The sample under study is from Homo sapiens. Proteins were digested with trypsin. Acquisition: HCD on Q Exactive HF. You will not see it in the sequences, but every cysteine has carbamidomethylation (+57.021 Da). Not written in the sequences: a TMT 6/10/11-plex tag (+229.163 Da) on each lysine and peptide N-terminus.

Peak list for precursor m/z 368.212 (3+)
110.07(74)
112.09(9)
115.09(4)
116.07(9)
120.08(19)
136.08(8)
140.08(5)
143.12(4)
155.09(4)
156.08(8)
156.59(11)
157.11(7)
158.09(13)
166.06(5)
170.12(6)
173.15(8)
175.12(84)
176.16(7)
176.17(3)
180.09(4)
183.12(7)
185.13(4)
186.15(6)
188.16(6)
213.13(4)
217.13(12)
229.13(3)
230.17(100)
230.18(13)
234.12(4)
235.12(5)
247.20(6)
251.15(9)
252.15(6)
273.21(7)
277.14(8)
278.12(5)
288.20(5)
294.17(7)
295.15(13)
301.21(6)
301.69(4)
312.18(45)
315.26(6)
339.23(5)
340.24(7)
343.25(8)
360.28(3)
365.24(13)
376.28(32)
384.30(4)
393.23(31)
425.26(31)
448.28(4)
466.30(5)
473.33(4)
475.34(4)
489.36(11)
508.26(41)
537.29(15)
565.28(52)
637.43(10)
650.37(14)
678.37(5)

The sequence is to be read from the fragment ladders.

Since the precursor at m/z 368.212 has charge 3+, its neutral mass is 1101.614 Da.

The y ladder begins at 19.018 (water plus a proton) and is read from the C-terminus:
y1 175.12: +156.10 = R
y2 312.18: +137.06 = H
y3 425.26: +113.08 = L/I
From the last y ion up to MH+: 677.36 = residues not identified by this step

b ladder, starting at 1.007 for a proton, read from the N-terminus:
b1 393.23: +392.22 = Y with the terminal +229.16
b2 508.26: +115.03 = possibly D
b3 565.28: +57.02 = G
b4 678.37: +113.09 = L/I
From the final b ion to the whole peptide (MH+ minus water): 406.24 = residues not identified by this step

These steps get as far as Y[115.03 Da]GLLHR, leaving the gaps open. L is written for L/I.

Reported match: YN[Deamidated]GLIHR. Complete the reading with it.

N[Deamidated] accounts for the 115.03 gap (calc. 115.027).
The peptide's calculated mass is 1101.613 Da.

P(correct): 99%
Labelled peaks:
ion	m/z
immonium H	110.07
immonium R-NH3	112.09
immonium Y	136.08
y2(2+)	156.59
y1-H2O	157.11
y1-NH3	158.09
y1	175.12
y3(2+)	213.13
cleaved tag	230.17
internal IH	251.15
y2-H2O	294.17
y2-NH3	295.15
y2	312.18
a1	365.24
b1	393.23
y3	425.26
b2	508.26
a3	537.29
b3	565.28
a4	650.37
b4	678.37